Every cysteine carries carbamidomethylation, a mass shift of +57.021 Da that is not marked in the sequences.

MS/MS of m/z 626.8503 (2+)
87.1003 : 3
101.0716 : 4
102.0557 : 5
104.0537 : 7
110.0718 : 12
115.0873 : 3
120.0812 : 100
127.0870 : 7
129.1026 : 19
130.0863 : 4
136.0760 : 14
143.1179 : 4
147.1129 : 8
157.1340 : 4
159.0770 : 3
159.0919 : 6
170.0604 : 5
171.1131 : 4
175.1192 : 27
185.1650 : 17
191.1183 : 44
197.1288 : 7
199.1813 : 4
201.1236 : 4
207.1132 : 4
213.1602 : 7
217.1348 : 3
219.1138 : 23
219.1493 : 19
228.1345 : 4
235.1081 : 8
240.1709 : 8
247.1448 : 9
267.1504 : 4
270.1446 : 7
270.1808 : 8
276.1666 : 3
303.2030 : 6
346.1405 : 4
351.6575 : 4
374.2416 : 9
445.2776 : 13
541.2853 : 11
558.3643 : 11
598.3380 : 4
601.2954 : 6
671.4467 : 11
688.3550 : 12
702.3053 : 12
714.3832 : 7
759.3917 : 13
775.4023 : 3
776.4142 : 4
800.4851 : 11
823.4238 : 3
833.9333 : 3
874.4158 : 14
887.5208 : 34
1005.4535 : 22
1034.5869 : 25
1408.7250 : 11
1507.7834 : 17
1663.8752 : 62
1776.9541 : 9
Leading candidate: AFFSELLAAGVK
Confidence: 99%
Molecular formula: C60H93N13O16 | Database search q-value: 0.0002 | Order not shown by the fragments: A1-F2, G10-V11
Annotation: y1 (147.1129), y3 (303.2030), y4 (374.2416), y5 (445.2776), y6 (558.3643), y7 (671.4467), y8 (800.4851), y9 (887.5208), y10 (1034.5869), b2 (219.1138), y1-H2O (129.1026), y1-NH3 (130.0863), a2 (191.1183), internal AGV (228.1345), immonium E (102.0557), immonium F (120.0812)

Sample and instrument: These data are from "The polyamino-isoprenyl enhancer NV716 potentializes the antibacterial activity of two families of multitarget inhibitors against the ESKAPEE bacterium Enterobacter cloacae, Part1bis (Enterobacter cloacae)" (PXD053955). The biological source of the sample is Enterobacter cloacae. Recorded for this sample: strain: ATCC 23355; material: cell lysate; extract: streptavidin enrichment of click-labelled proteins. The digestion used trypsin. Note that the instrument was Q Exactive Plus. The software merged each recognised isotope cluster into one peak at charge 1.